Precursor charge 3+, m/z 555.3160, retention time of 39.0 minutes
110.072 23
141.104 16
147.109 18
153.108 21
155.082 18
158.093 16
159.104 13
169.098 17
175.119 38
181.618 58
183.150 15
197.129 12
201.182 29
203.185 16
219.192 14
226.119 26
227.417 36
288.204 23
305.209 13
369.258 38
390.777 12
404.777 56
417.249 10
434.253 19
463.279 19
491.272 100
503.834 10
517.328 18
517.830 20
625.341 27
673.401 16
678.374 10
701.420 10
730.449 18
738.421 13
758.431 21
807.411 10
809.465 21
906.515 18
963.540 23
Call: (+304.21)-E(+57.02)PLGPALAHELR, probability 75%
Precursor neutral mass: 1662.926 Da
Fragment assignments:
110.072 23 imm. H
141.104 16 ?
147.109 18 ?
153.108 21 ?
155.082 18 ?
158.093 16 y1-NH3
159.104 13 ?
169.098 17 ?
175.119 38 y1
181.618 58 ?
183.150 15 ?
197.129 12 ?
201.182 29 ?
203.185 16 ?
219.192 14 ?
226.119 26 int. GPA
227.417 36 ?
288.204 23 y2
305.209 13 ?
369.258 38 ?
390.777 12 ?
404.777 56 ?
417.249 10 y3
434.253 19 ?
463.279 19 a1
491.272 100 b1
503.834 10 ?
517.328 18 ?
517.830 20 ?
625.341 27 y5
673.401 16 ?
678.374 10 ?
701.420 10 b3
730.449 18 ?
738.421 13 y6
758.431 21 b4
807.411 10 ?
809.465 21 y7
906.515 18 y8
963.540 23 y9

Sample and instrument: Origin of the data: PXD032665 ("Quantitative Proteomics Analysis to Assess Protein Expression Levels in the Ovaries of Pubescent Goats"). The origin of the sample is Capra hircus. Conditions of this sample: strain: Anhui white goat; material: ovary; itraq mix: prepubertal and pubertal ovaries. Proteolytic enzyme: trypsin. Instrument of acquisition: Q Exactive HF.